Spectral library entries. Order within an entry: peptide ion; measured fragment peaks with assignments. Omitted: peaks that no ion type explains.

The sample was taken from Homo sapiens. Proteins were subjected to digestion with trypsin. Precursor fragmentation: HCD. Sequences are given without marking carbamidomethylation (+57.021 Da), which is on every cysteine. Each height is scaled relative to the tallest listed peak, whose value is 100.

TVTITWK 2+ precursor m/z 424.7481
129.102 -> 3 y1-H2O
147.113 -> 2 y1
159.092 -> 2 immonium W
173.129 -> 100 a2
187.144 -> 2 internal-TI-CO
201.123 -> 39 b2
215.139 -> 1 internal-TI
260.140 -> 1 internal-TW-CO
284.160 -> 1 b3-H2O
288.134 -> 2 internal-TW
302.171 -> 3 b3
316.188 -> 3 internal-TIT
324.690 -> 2 y5(2+)
333.192 -> 7 y2
365.218 -> 2 y6-H2O(2+)
397.243 -> 1 b4-H2O
415.742 -> 16 prec-H2O(2+)
434.240 -> 12 y3
547.324 -> 7 y4
630.362 -> 2 y5-H2O
648.371 -> 100 y5
747.440 -> 3 y6
Chance of being right: 99%